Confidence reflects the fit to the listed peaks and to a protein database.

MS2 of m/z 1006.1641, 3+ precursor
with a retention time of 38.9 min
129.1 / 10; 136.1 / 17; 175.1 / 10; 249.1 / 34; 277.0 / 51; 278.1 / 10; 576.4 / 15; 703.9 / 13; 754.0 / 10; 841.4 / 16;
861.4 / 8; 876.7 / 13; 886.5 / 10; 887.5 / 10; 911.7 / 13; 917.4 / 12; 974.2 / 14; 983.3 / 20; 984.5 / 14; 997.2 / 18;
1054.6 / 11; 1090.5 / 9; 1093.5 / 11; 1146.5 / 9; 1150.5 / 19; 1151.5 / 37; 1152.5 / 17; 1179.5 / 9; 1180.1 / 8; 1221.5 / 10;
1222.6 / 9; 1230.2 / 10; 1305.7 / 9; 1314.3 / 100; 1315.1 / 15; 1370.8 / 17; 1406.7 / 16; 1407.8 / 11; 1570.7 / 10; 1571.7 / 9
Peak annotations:
129.1 y1-H2O
136.1 imm Y
249.1 a2
277.0 b2
576.4 y13^2+
703.9 y16^2+
841.4 y9
876.7 y28^3+
983.3 y11
984.5 y11 M+1
1054.6 y12 or y23^2+
1151.5 y13
1152.5 y13 M+1
1179.5 y25^2+
1230.2 y26^2+
1314.3 y28^2+
1370.8 y29^2+
1406.7 y16
1407.8 y16 M+1
First choice: LYLPATSYEASGTKQPSAPAAASASSSTSSK
Confidence: 90%
Not ruled out: none in contention
Formula: C129H206N34O49
Mass error: +1.1 ppm
Bonds covered: 8 of 30
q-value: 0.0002
Observed mass: 3015.470 Da
Stretches of unproven order: L1-Y2, P4-A5, S7-Q15, P16-A18, P19-A20, S23-K31

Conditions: Cleavage enzyme: trypsin. Mass spectrometer: Orbitrap Fusion. Fragmentation method: HCD. Fragment m/z values are accurate only to about 0.5.